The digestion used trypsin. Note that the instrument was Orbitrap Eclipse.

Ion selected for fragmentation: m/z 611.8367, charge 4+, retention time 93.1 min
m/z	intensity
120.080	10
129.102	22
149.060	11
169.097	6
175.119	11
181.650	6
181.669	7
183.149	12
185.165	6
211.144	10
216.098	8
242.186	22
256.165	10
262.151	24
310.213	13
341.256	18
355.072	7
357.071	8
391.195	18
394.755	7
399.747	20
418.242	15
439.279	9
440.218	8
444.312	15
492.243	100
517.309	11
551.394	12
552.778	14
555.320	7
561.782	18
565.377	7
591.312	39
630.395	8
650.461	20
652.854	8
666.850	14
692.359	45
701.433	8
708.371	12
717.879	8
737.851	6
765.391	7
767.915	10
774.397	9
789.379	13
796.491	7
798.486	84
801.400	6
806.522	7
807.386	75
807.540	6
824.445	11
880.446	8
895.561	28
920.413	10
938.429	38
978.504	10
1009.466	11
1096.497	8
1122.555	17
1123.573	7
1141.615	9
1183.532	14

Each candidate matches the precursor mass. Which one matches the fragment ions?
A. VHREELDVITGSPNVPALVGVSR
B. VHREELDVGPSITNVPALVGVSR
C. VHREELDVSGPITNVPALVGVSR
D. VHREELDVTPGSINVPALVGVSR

VHREELDVSGPITNVPALVGVSR, listed as C. The b and y ions that match come to 11 for A, 12 for B, 14 for C and 11 for D.

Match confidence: almost certain
Assignments: 798.486 = y(8), 262.151 = y(2), 399.747 = y(8)^2, 561.782 = b(10)^2, 1122.555 = b(10), 418.242 = y(4), 666.850 = b(12)^2, 552.778 = b(10)-H2O^2, 708.371 = b(13)-H2O^2, 175.119 = y(1), 517.309 = y(5), 256.165 = int VGV, 978.504 = b(8), 774.397 = b(14)^2, 440.218 = b(7)^2, 630.395 = y(6), 701.433 = y(7), 765.391 = b(14)-H2O^2
Likely interfering peptide: LKVPLVSSAMDTVTESR (3+, m/z 611.67): 242.186 = b(2), 341.256 = b(3), 391.195 = y(3), 492.243 = y(4), 551.394 = b(5), 591.312 = y(5), 650.461 = b(6), 692.359 = y(6), 807.386 = y(7), 895.561 = b(9), 938.429 = y(8), 1009.466 = y(9), 1096.497 = y(10), 1183.532 = y(11)